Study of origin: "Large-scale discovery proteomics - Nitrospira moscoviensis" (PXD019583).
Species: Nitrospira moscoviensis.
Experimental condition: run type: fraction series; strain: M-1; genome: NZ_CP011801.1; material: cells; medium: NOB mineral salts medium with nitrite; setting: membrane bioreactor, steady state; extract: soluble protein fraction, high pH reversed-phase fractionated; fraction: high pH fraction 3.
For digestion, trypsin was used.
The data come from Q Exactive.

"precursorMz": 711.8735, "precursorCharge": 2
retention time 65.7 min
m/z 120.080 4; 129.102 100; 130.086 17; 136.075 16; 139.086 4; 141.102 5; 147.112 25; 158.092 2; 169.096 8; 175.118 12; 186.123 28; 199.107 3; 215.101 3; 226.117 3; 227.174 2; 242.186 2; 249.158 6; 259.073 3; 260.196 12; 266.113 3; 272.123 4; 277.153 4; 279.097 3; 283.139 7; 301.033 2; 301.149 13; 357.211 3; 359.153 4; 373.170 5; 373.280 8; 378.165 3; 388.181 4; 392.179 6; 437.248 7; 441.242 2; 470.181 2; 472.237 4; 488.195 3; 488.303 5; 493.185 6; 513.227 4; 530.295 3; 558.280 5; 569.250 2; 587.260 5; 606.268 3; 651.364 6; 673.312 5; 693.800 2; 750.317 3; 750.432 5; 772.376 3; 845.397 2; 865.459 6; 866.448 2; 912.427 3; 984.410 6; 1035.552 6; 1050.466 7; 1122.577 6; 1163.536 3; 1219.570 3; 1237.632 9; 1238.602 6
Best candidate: GKDSGLDVYDLIK (confidence 0.99)
Elemental formula: C63H103N15O22
Monoisotopic mass: 1421.7402 Da
Error: -5.5 ppm
Intensity explained: 72%
Taxon: Nitrospira moscoviensis
Neutral mass: 1421.732 Da
Ion assignments: 147.112 [y1], 260.196 [y2], 373.280 [y3], 488.303 [y4], 651.364 [y5], 750.432 [y6], 865.459 [y7], 1035.552 [y9], 1122.577 [y10], 1237.632 [y11], 186.123 [b2], 301.149 [b3], 388.181 [b4], 558.280 [b6], 673.312 [b7], 772.376 [b8], 1050.466 [b10], 1163.536 [b11], 129.102 [y1-H2O], 130.086 [y1-NH3], 242.186 [y2-H2O], 169.096 [b2-NH3], 283.139 [b3-H2O], 215.101 [int DV], 227.174 [int LI], 279.097 [int YD], 373.170 [int DSGL], 378.165 [int DVY], 392.179 [int YDL], 136.075 [Y immonium]